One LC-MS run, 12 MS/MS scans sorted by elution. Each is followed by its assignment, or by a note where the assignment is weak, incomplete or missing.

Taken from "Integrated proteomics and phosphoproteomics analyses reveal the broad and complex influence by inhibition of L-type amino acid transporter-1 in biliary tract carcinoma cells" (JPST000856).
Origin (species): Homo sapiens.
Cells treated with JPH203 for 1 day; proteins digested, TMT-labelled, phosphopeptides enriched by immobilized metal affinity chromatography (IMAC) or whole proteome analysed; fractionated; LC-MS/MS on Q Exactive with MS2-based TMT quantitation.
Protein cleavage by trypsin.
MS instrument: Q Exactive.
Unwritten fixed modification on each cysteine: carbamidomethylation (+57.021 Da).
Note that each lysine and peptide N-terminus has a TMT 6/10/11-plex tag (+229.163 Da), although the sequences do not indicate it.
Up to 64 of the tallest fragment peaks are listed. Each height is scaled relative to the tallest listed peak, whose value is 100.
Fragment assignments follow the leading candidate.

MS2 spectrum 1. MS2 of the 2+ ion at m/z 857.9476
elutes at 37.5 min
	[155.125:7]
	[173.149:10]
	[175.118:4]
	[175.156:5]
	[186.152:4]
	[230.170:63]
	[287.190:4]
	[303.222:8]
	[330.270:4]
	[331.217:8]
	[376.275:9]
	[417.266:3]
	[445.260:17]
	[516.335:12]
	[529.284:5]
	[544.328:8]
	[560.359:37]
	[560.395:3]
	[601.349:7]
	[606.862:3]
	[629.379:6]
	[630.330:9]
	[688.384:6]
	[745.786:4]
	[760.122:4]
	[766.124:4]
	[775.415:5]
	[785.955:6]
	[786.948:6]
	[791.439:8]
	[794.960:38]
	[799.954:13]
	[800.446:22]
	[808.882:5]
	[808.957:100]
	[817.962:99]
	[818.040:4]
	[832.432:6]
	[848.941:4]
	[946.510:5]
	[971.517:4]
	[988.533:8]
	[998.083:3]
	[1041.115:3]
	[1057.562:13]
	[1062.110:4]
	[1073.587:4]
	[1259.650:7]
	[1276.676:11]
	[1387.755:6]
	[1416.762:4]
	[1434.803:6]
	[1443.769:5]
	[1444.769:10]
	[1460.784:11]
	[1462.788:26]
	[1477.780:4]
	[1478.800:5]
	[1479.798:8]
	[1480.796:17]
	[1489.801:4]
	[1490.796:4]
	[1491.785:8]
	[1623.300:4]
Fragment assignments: 376.275 (y1), 560.359 (y3), 331.217 (b1), 445.260 (b2), 544.328 (b3), 601.349 (b4), 688.384 (b5), 775.415 (b6), 832.432 (b7), 988.533 (b8), 629.379 (y4-H3PO4), 1073.587 (y9-H3PO4), 971.517 (b8-NH3), 1057.562 (b9-H3PO4), 529.284 (b9-H3PO4++), 303.222 (a1), 417.266 (a2), 516.335 (a3), 808.957 (precursor-H3PO4++), 848.941 (precursor-H2O++), 230.170 (cleaved tag)
Ranked matches:
1. TNVGSSGRS(ph)PSK 99%
Molecular formula: C62[13C]8H122N19[15N]2O26P

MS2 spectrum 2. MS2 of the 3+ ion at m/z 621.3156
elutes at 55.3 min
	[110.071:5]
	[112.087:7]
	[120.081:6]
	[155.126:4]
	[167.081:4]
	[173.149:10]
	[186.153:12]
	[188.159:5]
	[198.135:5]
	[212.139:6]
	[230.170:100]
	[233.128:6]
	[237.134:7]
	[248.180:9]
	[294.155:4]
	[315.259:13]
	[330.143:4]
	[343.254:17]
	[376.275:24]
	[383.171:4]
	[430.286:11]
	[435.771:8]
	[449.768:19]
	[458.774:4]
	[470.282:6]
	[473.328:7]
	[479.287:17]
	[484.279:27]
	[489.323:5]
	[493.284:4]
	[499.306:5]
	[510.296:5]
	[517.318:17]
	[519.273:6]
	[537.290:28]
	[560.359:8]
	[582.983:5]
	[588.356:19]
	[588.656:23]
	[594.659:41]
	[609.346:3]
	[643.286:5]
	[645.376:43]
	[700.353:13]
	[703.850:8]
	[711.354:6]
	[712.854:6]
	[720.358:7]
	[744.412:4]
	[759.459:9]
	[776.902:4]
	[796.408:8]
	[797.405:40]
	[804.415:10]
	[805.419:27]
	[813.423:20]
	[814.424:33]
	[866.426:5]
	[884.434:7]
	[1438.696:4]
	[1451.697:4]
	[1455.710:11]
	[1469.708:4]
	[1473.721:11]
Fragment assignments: 376.275 (y1), 343.254 (b1), 430.286 (b2), 517.318 (b3), 588.356 (b4), 645.376 (b5), 449.768 (b7++), 499.306 (b3-H2O), 484.279 (b8-H3PO4++), 315.259 (a1), 489.323 (a3), 560.359 (a4), 112.087 (Imm-R-NH3), 230.170 (cleaved tag)
Ranked matches:
1. LSSAGPRS(ph)PYCK isolated at M+1 85%
2. LSSAGPRSPY(ph)CK isolated at M+1 5%
Molecular formula: C72[13C]8H132N19[15N]2O25PS

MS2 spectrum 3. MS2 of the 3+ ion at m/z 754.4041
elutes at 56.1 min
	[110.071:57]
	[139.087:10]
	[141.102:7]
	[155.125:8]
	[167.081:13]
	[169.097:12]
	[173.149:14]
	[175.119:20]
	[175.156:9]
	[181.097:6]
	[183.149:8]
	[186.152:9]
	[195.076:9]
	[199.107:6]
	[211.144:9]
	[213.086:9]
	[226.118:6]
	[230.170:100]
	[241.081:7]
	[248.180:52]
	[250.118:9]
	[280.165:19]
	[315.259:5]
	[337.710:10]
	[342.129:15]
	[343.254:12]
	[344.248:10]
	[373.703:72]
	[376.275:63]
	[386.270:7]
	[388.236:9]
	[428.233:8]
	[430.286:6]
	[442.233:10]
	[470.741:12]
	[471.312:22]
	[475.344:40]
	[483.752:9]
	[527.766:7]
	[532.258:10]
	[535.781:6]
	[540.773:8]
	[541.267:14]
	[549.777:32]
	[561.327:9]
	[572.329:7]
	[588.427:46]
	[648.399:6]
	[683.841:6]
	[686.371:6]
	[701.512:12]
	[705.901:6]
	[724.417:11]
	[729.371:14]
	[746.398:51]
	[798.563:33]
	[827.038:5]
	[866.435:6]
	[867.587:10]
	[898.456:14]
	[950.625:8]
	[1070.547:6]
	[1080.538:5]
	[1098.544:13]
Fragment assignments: 376.275 (y1), 475.344 (y2), 588.427 (y3), 701.512 (y4), 798.563 (y5), 386.270 (b1), 746.398 (b5), 373.703 (b5++), 442.233 (b6++), 1098.544 (b8), 549.777 (b8++), 867.587 (y6-H3PO4), 729.371 (b5-NH3), 866.435 (b6-NH3), 483.752 (b7-H2O++), 1080.538 (b8-H2O), 540.773 (b8-H2O++), 541.267 (b8-NH3++), 1070.547 (a8), 181.097 (internal PT-H2O), 183.149 (internal PL-CO), 199.107 (internal PT), 211.144 (internal PL), 110.071 (Imm-H), 230.170 (cleaved tag)
Ranked matches:
1. RTGSDHTNPTS(ph)PLLVK 85%
2. RTGSDHTNPT(ph)SPLLVK 10%
Molecular formula: C89[13C]8H164N25[15N]2O32P

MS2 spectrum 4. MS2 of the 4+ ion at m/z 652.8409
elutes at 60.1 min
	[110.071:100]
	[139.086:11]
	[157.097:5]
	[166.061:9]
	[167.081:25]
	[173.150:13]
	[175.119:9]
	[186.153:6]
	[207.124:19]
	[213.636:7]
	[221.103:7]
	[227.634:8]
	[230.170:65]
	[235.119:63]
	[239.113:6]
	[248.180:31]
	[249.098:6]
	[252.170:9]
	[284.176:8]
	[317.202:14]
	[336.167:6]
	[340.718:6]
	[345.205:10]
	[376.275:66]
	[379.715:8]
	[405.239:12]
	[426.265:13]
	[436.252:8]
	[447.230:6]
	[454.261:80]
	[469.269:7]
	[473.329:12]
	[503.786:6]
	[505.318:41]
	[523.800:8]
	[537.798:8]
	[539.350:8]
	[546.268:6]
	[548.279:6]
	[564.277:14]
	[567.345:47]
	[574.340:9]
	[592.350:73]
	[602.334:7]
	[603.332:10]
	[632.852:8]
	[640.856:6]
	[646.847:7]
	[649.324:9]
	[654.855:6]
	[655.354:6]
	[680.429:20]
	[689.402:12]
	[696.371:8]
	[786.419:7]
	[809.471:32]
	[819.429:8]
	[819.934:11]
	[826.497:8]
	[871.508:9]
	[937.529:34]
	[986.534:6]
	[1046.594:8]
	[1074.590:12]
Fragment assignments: 376.275 (y1), 505.318 (y2), 592.350 (y3), 689.402 (y4), 345.205 (y4++), 317.202 (b1), 454.261 (b2), 227.634 (b2++), 567.345 (b3), 284.176 (b3++), 680.429 (b4), 340.718 (b4++), 809.471 (b5), 405.239 (b5++), 937.529 (b6), 469.269 (b6++), 1074.590 (b7), 537.798 (b7++), 654.855 (b9++), 819.429 (b12++), 574.340 (y3-H2O), 379.715 (y5-H3PO4++), 871.508 (y6-H3PO4), 986.534 (y7-H3PO4), 786.419 (y12-H3PO4++), 436.252 (b2-H2O), 696.371 (b10-H2O++), 426.265 (a2), 539.350 (a3), 1046.594 (a7), 207.124 (internal HP-CO), 221.103 (internal HT-H2O), 235.119 (internal HP), 239.113 (internal HT), 336.167 (internal PHT), 564.277 (internal PHTLD), 110.071 (Imm-H), 230.170 (cleaved tag), 655.354 (b9++ isotope), 819.934 (b12++ isotope)
Ranked matches:
1. SHILEQHPHTLDLS(ph)PSEK isolated at M+2 95%
2. SHILEQHPHT(ph)LDLSPSEK isolated at M+2 5%
Molecular formula: C106[13C]8H183N28[15N]2O37P

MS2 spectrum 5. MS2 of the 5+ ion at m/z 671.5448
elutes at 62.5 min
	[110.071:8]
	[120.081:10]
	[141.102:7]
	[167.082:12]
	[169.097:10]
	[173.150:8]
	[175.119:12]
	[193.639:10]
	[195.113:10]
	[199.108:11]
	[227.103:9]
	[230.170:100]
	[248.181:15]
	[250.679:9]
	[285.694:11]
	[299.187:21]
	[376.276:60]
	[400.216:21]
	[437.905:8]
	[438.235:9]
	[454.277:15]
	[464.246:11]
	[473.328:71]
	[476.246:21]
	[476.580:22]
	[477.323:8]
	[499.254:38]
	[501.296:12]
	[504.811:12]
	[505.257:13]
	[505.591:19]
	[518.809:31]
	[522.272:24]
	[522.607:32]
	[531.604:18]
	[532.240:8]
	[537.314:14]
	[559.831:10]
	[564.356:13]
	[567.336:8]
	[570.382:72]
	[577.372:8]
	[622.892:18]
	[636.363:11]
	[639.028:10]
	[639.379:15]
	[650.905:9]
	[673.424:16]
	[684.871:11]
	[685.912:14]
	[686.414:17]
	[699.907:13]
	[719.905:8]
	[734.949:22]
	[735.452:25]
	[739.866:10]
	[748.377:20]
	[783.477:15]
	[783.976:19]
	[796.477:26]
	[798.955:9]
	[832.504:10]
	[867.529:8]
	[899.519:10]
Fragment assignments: 376.276 (y1), 473.328 (y2), 570.382 (y3), 285.694 (y3++), 796.477 (y5), 577.372 (y6++), 650.905 (y7++), 734.949 (y9++), 783.477 (y10++), 193.639 (b1++), 299.187 (b4-H3PO4++), 400.216 (b6-H3PO4++), 464.246 (b7-H3PO4++), 673.424 (internal PAFK), 867.529 (internal PPPAFK), 899.519 (internal PAFKPE), 120.081 (Imm-F), 230.170 (cleaved tag), 735.452 (y9++ isotope), 783.976 (y10++ isotope)
Ranked matches:
1. RAAS(ph)SDQLRDNS(ph)PPPAFKPEPPK isolated at M+1 75%
2. RAASS(ph)DQLRDNS(ph)PPPAFKPEPPK isolated at M+1 20%

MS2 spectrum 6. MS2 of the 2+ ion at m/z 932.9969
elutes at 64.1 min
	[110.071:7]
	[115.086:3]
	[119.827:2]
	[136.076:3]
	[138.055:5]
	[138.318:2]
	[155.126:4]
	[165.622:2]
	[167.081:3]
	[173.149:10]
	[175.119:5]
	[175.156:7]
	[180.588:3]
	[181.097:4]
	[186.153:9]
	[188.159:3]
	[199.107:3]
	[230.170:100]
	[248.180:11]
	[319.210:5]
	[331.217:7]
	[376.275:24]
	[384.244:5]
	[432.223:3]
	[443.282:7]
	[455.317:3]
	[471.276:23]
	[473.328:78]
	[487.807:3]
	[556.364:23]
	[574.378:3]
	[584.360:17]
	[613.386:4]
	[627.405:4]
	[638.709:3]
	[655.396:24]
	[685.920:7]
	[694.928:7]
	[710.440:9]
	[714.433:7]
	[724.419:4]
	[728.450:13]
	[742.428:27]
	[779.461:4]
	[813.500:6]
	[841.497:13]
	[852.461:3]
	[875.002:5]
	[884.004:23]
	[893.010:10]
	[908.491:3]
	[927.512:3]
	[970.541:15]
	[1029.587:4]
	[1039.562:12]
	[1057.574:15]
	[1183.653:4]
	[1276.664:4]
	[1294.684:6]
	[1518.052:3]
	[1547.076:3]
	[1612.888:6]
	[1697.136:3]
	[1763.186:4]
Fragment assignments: 376.275 (y1), 473.328 (y2), 574.378 (y3), 728.450 (y5), 384.244 (b2), 471.276 (b3), 584.360 (b4), 655.396 (b5), 742.428 (b6), 841.497 (b7), 970.541 (b8), 455.317 (y2-H2O), 556.364 (y3-H2O), 613.386 (y4-H2O), 710.440 (y5-H2O), 1183.653 (y10-H3PO4), 724.419 (b6-H2O), 1039.562 (b9-H3PO4), 1294.684 (b12-H3PO4), 443.282 (a3), 627.405 (a5), 714.433 (a6), 813.500 (a7), 884.004 (precursor-H3PO4++), 181.097 (internal TP-H2O), 199.107 (internal TP), 230.170 (cleaved tag)
Ranked matches:
1. PGSLASVES(ph)PGTPK 60%
2. PGSLASVESPGT(ph)PK 40%

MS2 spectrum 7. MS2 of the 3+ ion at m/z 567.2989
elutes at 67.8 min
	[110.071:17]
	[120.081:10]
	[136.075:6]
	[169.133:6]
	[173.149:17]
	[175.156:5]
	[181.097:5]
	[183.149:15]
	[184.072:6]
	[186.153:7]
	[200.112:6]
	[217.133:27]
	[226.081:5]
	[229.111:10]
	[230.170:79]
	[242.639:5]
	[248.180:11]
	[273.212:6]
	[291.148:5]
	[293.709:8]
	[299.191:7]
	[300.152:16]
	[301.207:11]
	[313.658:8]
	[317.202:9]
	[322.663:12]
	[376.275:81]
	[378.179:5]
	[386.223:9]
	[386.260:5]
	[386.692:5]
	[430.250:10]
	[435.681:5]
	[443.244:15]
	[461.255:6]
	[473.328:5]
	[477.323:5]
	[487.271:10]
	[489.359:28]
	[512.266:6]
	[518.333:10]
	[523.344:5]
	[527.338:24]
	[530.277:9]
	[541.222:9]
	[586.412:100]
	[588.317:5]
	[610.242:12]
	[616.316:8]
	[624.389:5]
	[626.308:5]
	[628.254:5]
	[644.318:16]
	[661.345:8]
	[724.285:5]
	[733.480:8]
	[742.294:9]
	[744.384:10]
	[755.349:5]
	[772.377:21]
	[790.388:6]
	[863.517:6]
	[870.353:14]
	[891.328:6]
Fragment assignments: 376.275 (y1), 489.359 (y2), 586.412 (y3), 293.709 (y3++), 733.480 (y4), 317.202 (b1), 541.222 (b3), 628.254 (b4), 742.294 (b5), 870.353 (b6), 386.223 (b2-H3PO4), 443.244 (b3-H3PO4), 530.277 (b4-H3PO4), 610.242 (b4-H2O), 644.318 (b5-H3PO4), 724.285 (b5-H2O), 772.377 (b6-H3PO4), 120.081 (Imm-F), 230.170 (cleaved tag)
Ranked matches:
1. SS(ph)GSNQPFPIK 80%
2. S(ph)SGSNQPFPIK 15%

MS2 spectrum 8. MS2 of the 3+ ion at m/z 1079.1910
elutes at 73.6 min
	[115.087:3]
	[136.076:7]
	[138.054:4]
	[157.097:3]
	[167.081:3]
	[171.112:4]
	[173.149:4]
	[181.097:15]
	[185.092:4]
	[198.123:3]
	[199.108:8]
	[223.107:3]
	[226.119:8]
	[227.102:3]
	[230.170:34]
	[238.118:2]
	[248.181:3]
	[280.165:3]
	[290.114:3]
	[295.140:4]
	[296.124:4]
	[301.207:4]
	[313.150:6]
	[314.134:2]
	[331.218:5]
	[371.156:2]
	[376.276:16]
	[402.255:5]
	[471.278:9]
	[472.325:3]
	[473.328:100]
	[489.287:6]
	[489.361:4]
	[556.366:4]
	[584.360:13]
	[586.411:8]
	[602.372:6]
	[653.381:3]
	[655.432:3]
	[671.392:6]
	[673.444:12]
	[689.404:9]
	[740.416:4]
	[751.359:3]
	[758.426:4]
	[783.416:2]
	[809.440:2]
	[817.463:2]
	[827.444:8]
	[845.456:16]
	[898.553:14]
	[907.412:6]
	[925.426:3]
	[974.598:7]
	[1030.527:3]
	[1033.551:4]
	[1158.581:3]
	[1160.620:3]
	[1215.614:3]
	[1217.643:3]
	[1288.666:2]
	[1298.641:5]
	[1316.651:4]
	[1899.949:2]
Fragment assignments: 376.276 (y1), 473.328 (y2), 586.411 (y3), 673.444 (y4), 898.553 (y6), 331.218 (b1), 402.255 (b2), 489.287 (b3), 602.372 (b4), 689.404 (b5), 655.432 (y4-H2O), 471.278 (b3-H2O), 584.360 (b4-H2O), 671.392 (b5-H2O), 758.426 (b6-H2O), 845.456 (b7-H3PO4), 925.426 (b7-H2O), 1158.581 (b10-H3PO4), 1215.614 (b11-H3PO4), 1316.651 (b12-H3PO4), 157.097 (internal VG), 167.081 (internal PS-H2O), 171.112 (internal TP-CO), 181.097 (internal TP-H2O), 185.092 (internal PS), 198.123 (internal PQ-CO), 199.108 (internal TP), 226.119 (internal PQ), 295.140 (internal PQS-H2O), 296.124 (internal PSE-H2O), 313.150 (internal PQS), 314.134 (internal PSE), 371.156 (internal PSEG), 136.076 (Imm-Y), 230.170 (cleaved tag)
Ranked matches:
1. TASISSS(ph)PSEGTPTVGSYGCTPQSLPK isolated at M+1 50%
2. TASISS(ph)SPSEGTPTVGSYGCTPQSLPK isolated at M+1 35%
3. TASIS(ph)SSPSEGTPTVGSYGCTPQSLPK isolated at M+1 5%

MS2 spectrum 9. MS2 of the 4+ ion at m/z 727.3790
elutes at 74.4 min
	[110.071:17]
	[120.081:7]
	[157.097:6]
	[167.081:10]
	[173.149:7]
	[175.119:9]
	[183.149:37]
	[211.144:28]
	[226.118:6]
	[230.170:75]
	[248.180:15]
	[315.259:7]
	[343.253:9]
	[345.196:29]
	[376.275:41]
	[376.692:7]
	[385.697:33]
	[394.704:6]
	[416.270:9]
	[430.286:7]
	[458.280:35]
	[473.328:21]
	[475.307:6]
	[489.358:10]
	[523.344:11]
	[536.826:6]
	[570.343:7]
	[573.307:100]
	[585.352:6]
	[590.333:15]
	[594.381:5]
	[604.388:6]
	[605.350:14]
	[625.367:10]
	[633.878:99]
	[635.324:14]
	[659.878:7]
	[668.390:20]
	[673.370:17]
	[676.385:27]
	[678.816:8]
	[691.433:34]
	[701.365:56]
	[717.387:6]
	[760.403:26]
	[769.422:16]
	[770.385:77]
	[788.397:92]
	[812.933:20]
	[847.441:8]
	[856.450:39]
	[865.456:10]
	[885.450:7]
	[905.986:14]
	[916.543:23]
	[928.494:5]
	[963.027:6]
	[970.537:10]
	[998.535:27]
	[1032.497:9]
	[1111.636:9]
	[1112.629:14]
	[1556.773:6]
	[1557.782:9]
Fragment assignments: 376.275 (y1), 523.344 (y2), 594.381 (y3), 691.433 (y4), 916.543 (y6), 536.826 (y7++), 585.352 (y8++), 633.878 (y9++), 345.196 (b1), 458.280 (b2), 573.307 (b3), 701.365 (b4), 788.397 (b5), 885.450 (b6), 998.535 (b7), 625.367 (y9-NH3++), 668.390 (y10-H3PO4++), 769.422 (y12-H3PO4++), 812.933 (y13-H3PO4++), 856.450 (y14-H3PO4++), 905.986 (y15-H3PO4++), 770.385 (b5-H2O), 430.286 (a2), 673.370 (a4), 760.403 (a5), 970.537 (a7), 183.149 (internal PL-CO), 211.144 (internal PL), 226.118 (internal PQ), 120.081 (Imm-F), 230.170 (cleaved tag)
Ranked matches:
1. DLDQSPLVSSSDS(ph)PPRPQPAFK 98%
Molecular formula: C119[13C]8H203N30[15N]2O43P

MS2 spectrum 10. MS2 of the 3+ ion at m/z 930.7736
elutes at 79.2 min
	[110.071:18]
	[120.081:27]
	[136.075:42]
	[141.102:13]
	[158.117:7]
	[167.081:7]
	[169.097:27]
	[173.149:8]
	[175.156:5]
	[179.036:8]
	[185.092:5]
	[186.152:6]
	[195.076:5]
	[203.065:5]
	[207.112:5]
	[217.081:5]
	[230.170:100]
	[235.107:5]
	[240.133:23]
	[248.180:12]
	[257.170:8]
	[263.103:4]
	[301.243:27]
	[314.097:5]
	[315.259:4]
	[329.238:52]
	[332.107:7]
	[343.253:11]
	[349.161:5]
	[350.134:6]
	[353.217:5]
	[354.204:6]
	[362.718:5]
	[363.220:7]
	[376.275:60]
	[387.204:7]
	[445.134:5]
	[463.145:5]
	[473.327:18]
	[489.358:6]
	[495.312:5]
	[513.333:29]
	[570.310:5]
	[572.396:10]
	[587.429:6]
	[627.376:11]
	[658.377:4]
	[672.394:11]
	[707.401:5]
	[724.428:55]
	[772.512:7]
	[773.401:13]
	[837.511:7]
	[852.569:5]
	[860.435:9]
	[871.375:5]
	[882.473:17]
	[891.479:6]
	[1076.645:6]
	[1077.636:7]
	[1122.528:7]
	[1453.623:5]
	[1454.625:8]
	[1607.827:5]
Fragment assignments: 376.275 (y1), 513.333 (y2), 257.170 (y2++), 627.376 (y3), 724.428 (y4), 362.718 (y4++), 837.511 (y5), 1076.645 (y8), 329.238 (b1), 871.375 (b5), 707.401 (y4-NH3), 354.204 (y4-NH3++), 495.312 (b3-H3PO4), 658.377 (b4-H3PO4), 773.401 (b5-H3PO4), 860.435 (b6-H3PO4), 1122.528 (b8-H3PO4), 1453.623 (b11-H3PO4), 301.243 (a1), 141.102 (internal PA-CO), 169.097 (internal PA), 203.065 (internal DS), 207.112 (internal SF-CO), 217.081 (internal SE), 235.107 (internal SF), 240.133 (internal PAA), 263.103 (internal FD), 314.097 (internal DSE-H2O), 332.107 (internal DSE), 349.161 (internal PNH), 350.134 (internal DSF), 353.217 (internal PAAL), 110.071 (Imm-H), 120.081 (Imm-F), 136.075 (Imm-Y), 230.170 (cleaved tag), 1454.625 (b11-H3PO4 isotope)
Ranked matches:
1. VPS(ph)YDSFDSEDYPAALPNHK 99%
Molecular formula: C117[13C]8H183N26[15N]2O42P

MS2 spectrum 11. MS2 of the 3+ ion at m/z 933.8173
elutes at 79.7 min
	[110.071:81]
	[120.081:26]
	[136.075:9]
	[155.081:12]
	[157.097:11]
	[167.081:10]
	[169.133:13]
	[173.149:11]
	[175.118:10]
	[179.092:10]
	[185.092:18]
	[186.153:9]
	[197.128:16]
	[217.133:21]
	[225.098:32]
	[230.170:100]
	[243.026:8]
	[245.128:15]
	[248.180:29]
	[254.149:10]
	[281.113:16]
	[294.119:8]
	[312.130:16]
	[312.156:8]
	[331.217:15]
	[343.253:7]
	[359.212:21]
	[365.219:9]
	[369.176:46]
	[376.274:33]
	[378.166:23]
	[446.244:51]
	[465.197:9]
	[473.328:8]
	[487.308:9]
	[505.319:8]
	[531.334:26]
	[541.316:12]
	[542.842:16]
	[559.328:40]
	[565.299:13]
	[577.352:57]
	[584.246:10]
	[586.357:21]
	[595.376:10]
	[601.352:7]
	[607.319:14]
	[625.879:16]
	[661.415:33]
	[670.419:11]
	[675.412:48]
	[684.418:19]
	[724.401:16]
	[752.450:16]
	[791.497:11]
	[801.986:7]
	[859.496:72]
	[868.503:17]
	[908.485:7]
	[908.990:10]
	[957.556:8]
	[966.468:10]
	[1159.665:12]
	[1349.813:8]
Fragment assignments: 281.113 (y2), 378.166 (y3), 465.197 (y4), 359.212 (b1), 446.244 (b2), 559.328 (b3), 542.842 (b6++), 724.401 (b9++), 908.485 (b13++), 584.246 (y5-H2O), 966.468 (y9-H2O), 541.316 (b3-H2O), 577.352 (b7-H3PO4++), 625.879 (b8-H3PO4++), 1349.813 (b9-H3PO4), 675.412 (b9-H3PO4++), 752.450 (b11-H3PO4++), 801.986 (b12-H3PO4++), 859.496 (b13-H3PO4++), 957.556 (b15-H3PO4++), 331.217 (a1), 531.334 (a3), 155.081 (internal PG), 157.097 (internal GV), 167.081 (internal SP-H2O), 169.133 (internal PV-CO), 185.092 (internal SP), 197.128 (internal PV), 217.133 (internal PF-CO), 225.098 (internal SH), 245.128 (internal PF), 254.149 (internal VPG), 294.119 (internal SHS-H2O), 312.130 (internal SHS), 312.156 (internal VDP), 369.176 (internal PGVD), 565.299 (internal PVPGVD), 607.319 (internal PVVSHS), 110.071 (Imm-H), 120.081 (Imm-F), 230.170 (cleaved tag), 908.990 (b13++ isotope)
Ranked matches:
1. ESIPAKS(ph)PVPGVDPVVSHSPFD 98%
Molecular formula: C118[13C]8H198N27[15N]2O40P

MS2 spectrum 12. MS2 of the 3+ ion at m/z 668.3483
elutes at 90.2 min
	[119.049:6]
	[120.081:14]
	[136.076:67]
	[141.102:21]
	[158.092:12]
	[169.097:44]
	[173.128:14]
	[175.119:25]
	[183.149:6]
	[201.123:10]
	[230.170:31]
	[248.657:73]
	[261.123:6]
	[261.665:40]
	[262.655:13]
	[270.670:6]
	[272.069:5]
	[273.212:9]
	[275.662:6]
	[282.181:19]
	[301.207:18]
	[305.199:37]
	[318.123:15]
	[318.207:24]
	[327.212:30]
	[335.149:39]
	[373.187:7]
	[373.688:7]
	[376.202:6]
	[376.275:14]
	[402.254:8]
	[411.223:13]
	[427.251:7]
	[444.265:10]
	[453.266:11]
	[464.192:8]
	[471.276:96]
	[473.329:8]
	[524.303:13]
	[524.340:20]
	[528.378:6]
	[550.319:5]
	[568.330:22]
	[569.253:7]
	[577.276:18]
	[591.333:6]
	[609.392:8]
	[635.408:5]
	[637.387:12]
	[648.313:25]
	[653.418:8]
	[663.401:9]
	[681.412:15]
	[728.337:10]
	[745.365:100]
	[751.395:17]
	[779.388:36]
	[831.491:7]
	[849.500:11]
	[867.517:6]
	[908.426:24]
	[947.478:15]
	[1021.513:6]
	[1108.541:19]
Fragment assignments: 175.119 (y1), 158.092 (y1-NH3), 550.319 (b4-H3PO4), 1108.541 (b9-H2O), 230.170 (cleaved tag)
Ranked matches:
1. GPPS(ph)PRPAGPTPRGHGR 30%
2. VDEPLVDPEVS(ph)HK isolated at M+1 10%